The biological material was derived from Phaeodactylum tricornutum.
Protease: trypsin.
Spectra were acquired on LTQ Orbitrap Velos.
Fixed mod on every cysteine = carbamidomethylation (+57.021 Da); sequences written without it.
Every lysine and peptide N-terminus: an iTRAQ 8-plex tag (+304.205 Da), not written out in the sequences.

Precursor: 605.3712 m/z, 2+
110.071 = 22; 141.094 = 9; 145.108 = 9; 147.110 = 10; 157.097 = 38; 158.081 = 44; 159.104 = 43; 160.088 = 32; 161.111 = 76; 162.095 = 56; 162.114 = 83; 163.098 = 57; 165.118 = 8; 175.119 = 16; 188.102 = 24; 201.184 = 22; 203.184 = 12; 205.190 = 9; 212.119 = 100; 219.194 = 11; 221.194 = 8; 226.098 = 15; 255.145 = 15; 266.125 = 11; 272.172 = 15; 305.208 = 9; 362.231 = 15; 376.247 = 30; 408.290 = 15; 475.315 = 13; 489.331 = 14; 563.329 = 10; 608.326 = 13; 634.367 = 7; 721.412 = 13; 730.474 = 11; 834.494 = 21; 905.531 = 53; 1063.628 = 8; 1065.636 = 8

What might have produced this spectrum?
ALIAGHAPR
Conf.: almost certain

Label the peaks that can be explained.
110.071: immonium H
175.119: y(1)
255.145: y(2)-NH3
272.172: y(2)
376.247: b(1)
489.331: b(2)
608.326: y(6)
721.412: y(7)
730.474: b(5)
834.494: y(8)